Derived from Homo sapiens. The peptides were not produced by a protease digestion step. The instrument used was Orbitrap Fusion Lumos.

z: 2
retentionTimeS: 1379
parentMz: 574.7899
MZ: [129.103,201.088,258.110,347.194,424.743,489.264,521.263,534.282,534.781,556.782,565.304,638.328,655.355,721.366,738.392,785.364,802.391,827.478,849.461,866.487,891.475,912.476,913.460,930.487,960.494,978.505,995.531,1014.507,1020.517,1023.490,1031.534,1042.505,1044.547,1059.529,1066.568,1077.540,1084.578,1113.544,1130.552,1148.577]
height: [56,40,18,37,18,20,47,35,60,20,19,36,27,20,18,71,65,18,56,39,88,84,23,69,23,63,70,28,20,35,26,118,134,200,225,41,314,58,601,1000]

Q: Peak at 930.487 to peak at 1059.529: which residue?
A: The gap amounts to 129.042; the matching residue is glutamate (E) at residue mass 129.043.

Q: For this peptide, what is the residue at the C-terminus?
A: Residue: alanine (A).

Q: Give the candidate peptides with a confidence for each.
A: QEQRIM[Oxidation]KEA
Est. probability: 99%

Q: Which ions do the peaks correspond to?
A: 201.088 y2-H2O, 258.110 b2, 347.194 y3, 521.263 b8-H2O 2+, 638.328 b5-NH3, 655.355 b5, 738.392 b6-CH4SO, 785.364 b6-NH3, 802.391 b6, 827.478 y7-CH4SO, 866.487 b7-CH4SO, 891.475 y7, 912.476 b7-H2O, 913.460 b7-NH3, 930.487 b7, 995.531 b8-CH4SO, 1020.517 y8, 1031.534 a8, 1042.505 b8-NH3, 1059.529 b8, 1148.577 prec

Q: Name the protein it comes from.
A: DDB1- and CUL4-associated factor 13 (DCAF13, Q9NV06), residues 405 to 413.

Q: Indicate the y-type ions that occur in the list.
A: y3, y7 and y8.